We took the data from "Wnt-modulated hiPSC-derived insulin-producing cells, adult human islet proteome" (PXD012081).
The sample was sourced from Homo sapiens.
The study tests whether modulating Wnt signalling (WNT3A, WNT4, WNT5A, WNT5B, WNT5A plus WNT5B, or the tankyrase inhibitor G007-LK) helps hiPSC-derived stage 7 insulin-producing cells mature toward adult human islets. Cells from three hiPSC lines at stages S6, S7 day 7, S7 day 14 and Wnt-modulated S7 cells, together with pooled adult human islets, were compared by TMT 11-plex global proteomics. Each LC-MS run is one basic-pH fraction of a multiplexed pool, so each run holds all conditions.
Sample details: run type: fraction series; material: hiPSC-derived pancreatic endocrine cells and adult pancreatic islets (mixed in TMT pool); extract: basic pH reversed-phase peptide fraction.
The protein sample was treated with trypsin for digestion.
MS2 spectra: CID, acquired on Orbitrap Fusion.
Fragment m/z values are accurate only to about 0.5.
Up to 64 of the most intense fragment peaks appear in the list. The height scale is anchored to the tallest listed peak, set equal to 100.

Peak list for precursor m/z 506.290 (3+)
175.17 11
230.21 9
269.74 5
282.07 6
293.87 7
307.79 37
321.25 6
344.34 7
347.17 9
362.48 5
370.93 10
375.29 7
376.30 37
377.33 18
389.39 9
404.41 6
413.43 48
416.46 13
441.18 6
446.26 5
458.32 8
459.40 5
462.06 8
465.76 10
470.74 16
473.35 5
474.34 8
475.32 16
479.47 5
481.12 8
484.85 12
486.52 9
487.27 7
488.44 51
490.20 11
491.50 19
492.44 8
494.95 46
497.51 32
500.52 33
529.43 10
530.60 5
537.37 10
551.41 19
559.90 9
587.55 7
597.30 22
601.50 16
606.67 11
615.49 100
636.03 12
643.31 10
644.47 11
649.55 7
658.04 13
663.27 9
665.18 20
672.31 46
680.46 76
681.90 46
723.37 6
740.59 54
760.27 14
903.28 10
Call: (tmt)-NNRYPNLQLR, probability 99%
Molecular formula: C63[13C]4H110N21[15N]O18
Theoretical neutral mass: 1515.8473 Da
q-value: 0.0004
Protein's organism: Homo sapiens
Residues whose order the peaks leave open: none
Peaks accounted for: 175.17 y1; 307.79 b3^2; 344.34 b1; 370.93 y6^2; 389.39 b4^2; 416.46 y3; 441.18 b2-NH3; 458.32 b2; 494.95 b6^2; 500.52 prec-H2O^3; 529.43 y4; 551.41 b7^2; 587.55 y9^2; 597.30 b3-NH3; 615.49 b8^2; 643.31 y5; 672.31 b9^2; 723.37 y6-NH3; 740.59 y6